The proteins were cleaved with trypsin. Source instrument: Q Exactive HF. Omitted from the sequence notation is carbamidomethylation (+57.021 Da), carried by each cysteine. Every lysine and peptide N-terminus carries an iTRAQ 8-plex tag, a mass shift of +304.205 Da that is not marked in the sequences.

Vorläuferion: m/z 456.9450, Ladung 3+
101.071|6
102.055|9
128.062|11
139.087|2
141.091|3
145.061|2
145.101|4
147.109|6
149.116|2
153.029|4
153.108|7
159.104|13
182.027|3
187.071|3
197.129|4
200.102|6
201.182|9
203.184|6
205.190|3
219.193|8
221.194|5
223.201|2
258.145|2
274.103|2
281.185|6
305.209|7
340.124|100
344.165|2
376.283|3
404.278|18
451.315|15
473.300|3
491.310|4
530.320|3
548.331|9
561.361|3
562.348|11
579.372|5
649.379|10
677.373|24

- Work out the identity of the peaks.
  b4	677.373
b1	404.278
y1	451.315
y2-NH3	562.348
a4	649.379
b3	548.331
imm. E	102.055
intact tag	305.209
imm. Q	101.071
y2	579.372
b2	491.310
b3-H2O	530.320
b2-H2O	473.300
a1	376.283
y2-H2O	561.361
internal-SGE	274.103

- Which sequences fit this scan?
  * VSGEIQK, high

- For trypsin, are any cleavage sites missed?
  No missed sites.